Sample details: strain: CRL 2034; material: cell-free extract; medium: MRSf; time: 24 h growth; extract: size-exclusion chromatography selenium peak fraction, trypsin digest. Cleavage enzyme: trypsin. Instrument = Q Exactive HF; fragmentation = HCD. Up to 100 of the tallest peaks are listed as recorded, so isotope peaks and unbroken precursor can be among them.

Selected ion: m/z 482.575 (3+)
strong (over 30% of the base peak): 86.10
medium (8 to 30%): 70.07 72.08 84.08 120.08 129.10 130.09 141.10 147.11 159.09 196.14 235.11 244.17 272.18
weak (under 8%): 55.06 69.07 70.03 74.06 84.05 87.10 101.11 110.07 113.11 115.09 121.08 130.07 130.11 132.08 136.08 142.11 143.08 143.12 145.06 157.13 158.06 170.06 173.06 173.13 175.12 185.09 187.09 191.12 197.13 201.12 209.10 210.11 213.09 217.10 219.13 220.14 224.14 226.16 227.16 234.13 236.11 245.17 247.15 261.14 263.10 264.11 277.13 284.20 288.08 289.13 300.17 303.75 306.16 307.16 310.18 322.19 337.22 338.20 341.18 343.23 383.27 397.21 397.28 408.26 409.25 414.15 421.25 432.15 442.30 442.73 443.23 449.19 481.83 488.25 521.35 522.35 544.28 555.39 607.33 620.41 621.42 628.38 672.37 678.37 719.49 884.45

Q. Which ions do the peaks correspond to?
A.
147.11: y1 +K
74.06: y1^2
310.18: y2 +Y
397.21: y3 +S
544.28: y4 +F
672.37: y5 +K
884.45: y7 +PD
442.73: y7^2
300.17: b2 +IW
129.10: y1-H2O
130.09: y1-NH3
272.18: a2
185.09: DP-CO internal
213.09: DP internal
217.10: FS-H2O internal
235.11: FS internal
263.10: FD internal
341.18: PDK internal
449.19: WFD internal
488.25: PDKF internal
70.07: immonium P
84.08: immonium K-NH3
86.10: immonium L/I
101.11: immonium K
120.08: immonium F
136.08: immonium Y
159.09: immonium W
87.10: immonium L/I+i
121.08: immonium F+i
130.11: y1-H2O+i
236.11: FS internal+i
264.11: FD internal+i
443.23: y7^2+i

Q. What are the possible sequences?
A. IWFDPDKFSYK
Confidence: 0.98

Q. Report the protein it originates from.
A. Peptide methionine sulfoxide reductase MsrA (msrA, A0A3F3HDE3), residues 59 to 69.

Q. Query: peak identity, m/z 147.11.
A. That's y1 at m/z 147.11, in other words the last residue (K), charge 1+.

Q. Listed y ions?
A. y1, y2, y3, y4, y5 and y7.

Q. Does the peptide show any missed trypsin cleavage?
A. 1; cleavage was missed after K7.